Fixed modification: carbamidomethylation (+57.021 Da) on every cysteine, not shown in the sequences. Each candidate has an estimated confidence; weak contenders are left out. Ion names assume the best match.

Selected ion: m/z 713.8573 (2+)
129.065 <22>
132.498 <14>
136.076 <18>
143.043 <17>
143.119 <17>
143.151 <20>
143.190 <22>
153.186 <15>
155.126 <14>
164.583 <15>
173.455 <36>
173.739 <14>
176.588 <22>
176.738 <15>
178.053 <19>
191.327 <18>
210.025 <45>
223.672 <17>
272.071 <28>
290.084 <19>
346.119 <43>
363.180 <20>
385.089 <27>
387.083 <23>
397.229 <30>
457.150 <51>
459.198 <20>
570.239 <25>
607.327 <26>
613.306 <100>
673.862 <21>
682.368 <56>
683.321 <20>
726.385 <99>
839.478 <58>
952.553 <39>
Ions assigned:
155.126: y1 +K(+8.01)
397.229: y3 +NQ
613.306: y5 +SE
726.385: y6 +I
839.478: y7 +L
952.553: y8 +L
290.084: b2 +EC
272.071: b2-H2O
457.150: b4-H2O
570.239: b5-H2O
683.321: b6-H2O
346.119: int CGQ
Call: ECGQLLISENQK(+8.01)
Estimated confidence: 99%
Modified residues: a heavy SILAC label on K12
Calculated monoisotopic mass: 1425.7013 Da
Precursor error: -0.9 ppm
Explained intensity: 49%
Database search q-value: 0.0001
Taxon: Homo sapiens
Precursor neutral mass: 1425.700 Da

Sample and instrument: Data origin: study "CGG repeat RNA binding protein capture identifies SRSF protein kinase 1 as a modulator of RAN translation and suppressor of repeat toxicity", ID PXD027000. The sample is from Homo sapiens. Triplex SILAC HEK293T, PP7-tagged RNA baits captured with PCP-3xFLAG on M2 FLAG beads; on-bead DTT reduction and trypsin digestion; 50 cm PepMap C18 nano-LC, 180 min gradient; Orbitrap Fusion. Conditions of this sample: strain: HEK293T; material: cells; extract: FLAG pull-down of PP7-tagged RNA. Digestion enzyme: trypsin. MS/MS on Orbitrap Fusion, fragmentation by HCD.